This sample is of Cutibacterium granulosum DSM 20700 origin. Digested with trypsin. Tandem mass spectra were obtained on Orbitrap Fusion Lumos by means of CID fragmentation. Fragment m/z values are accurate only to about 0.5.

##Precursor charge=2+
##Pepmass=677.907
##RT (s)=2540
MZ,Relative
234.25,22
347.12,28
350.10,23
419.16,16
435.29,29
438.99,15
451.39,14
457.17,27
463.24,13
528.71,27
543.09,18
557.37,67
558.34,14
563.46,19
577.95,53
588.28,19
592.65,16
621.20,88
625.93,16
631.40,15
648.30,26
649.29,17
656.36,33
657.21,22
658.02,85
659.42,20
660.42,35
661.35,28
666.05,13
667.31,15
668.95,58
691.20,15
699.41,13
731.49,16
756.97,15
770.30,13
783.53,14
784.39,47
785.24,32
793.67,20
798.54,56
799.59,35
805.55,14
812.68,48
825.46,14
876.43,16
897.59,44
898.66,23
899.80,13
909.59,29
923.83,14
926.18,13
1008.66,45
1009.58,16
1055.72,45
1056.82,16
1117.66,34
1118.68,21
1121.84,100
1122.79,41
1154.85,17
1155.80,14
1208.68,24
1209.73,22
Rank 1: SIVGADRVPLLSK - 99%
PTMs: none
Molecular formula: C60H107N17O18
Theoretical neutral mass: 1353.7980 Da
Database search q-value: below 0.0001
Precursor neutral mass: 1353.799 Da
Order taken from the database: S1-I2, G4-D6, P9-L10
Fragment matches: 1121.84 -> b11; 557.37 -> y5; 668.95 -> parent-H2O^2; 798.54 -> b8; 577.95 -> y11^2; 812.68 -> y7; 1055.72 -> y10; 1008.66 -> b10; 1122.79 -> b11+i; 799.59 -> b8+i; 656.36 -> y6; 909.59 -> y8-H2O; 347.12 -> y3; 528.71 -> y10^2; 1208.68 -> b12; 1209.73 -> b12+i; 234.25 -> y2; 1154.85 -> y11; 1056.82 -> y10+i; 1009.58 -> b10+i; 558.34 -> y5+i; 1155.80 -> y11+i; 699.41 -> b7